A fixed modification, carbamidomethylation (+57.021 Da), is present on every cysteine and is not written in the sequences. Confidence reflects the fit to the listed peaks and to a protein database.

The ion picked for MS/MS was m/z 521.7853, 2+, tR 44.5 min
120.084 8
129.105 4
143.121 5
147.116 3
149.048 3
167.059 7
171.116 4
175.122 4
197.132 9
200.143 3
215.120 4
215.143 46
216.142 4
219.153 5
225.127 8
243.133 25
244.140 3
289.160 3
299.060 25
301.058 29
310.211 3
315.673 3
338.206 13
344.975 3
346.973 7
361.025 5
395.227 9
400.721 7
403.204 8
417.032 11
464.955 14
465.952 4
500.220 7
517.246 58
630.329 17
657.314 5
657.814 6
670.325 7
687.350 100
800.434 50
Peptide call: ELLGINNNR
Probability correct: 99%
Alternative assignments: none found
Modifications: none
Chemical formula: C43H75N15O15
Mass error: -0.6 ppm
Backbone bonds with an ion: 6 of 8
Taxon: Homo sapiens
Precursor neutral mass: 1041.556 Da
Order not shown by the fragments: E1-L2, N8-R9
Ions assigned:
m/z 243.133: b2
m/z 289.160: y2
m/z 338.206: b3-H2O
m/z 395.227: b4-H2O
m/z 400.721: y7++
m/z 403.204: y3
m/z 500.220: y4-NH3
m/z 517.246: y4
m/z 630.329: y5
m/z 670.325: y6-NH3
m/z 687.350: y6
m/z 800.434: y7

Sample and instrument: Sampled organism(s): Homo sapiens. Fragmented by HCD.